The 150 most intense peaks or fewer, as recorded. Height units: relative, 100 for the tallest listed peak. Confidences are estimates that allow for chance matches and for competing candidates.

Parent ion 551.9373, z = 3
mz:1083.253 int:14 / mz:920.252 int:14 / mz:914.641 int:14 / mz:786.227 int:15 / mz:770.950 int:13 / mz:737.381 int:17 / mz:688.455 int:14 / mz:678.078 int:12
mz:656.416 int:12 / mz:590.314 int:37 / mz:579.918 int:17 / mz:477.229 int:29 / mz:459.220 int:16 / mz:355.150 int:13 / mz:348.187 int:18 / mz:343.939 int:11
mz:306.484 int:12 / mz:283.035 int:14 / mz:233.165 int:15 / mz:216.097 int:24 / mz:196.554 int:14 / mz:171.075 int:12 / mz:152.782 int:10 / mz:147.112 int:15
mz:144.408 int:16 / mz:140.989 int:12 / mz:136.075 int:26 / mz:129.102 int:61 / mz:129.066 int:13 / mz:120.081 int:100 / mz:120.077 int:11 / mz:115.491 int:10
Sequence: TNLKDDETFIESNK
Confidence: good
Could also be: none
Elemental formula: C70H112N18O28
Precursor error: +0.4 ppm
Backbone bonds with an ion: 6 of 13
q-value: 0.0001
From protein: Hephaestin (CP, A0A671YT73)
Residues: 946-959
Measured neutral mass: 1652.790 Da
Order not fixed by the main ion series: T1-N2, L3-T8, S12-N13
Peak annotations: 120.081 [immonium F], 129.102 [y1-H2O], 147.112 [y1], 216.097 [b2], 348.187 [y3], 459.220 [y4-H2O], 477.229 [y4], 590.314 [y5], 737.381 [y6]

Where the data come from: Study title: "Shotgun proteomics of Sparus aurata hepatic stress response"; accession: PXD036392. organism=Sparus aurata. The sample was digested using trypsin. The mass spectrometer was Q Exactive.